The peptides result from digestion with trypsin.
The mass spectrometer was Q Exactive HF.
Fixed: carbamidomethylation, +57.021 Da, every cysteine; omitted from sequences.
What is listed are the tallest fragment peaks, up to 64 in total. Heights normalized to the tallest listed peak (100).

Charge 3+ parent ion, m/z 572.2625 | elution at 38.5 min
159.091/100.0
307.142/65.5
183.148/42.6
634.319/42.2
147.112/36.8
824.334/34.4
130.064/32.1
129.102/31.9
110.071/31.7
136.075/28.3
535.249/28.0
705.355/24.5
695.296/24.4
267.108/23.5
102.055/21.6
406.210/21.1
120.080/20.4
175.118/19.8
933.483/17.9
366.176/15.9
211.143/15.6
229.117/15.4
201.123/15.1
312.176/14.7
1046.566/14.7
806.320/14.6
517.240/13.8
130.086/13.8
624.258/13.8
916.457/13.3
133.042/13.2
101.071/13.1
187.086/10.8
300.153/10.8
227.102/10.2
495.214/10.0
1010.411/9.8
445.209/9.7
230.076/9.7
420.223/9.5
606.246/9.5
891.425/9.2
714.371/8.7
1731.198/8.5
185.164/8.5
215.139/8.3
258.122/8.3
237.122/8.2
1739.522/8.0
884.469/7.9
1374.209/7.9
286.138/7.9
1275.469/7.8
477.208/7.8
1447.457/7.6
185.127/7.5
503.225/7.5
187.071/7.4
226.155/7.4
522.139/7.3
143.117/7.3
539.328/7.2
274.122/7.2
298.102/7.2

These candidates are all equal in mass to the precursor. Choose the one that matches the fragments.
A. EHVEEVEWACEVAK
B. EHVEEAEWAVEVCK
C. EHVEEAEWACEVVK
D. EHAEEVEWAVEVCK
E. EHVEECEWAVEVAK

B, namely EHVEEAEWAVEVCK. The matched b and y ions number 5 for A, 14 for B, 11 for C, 11 for D and 5 for E.

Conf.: firm, 99%
Peak annotations: 102.055 is a1, 110.071 is immonium H, 129.102 is y1-H2O, 130.086 is y1-NH3, 133.042 is immonium C(cam), 147.112 is y1, 159.091 is immonium W, 201.123 is int VE-CO, 229.117 is int VE, 258.122 is int WA, 267.108 is b2, 300.153 is int AVE, 307.142 is y2, 366.176 is b3, 406.210 is y3, 477.208 is b4-H2O, 495.214 is b4, 517.240 is y4-H2O, 535.249 is y4, 606.246 is b5-H2O, 624.258 is b5, 634.319 is y5, 695.296 is b6, 705.355 is y6, 806.320 is b7-H2O, 824.334 is b7, 891.425 is y7, 1010.411 is b8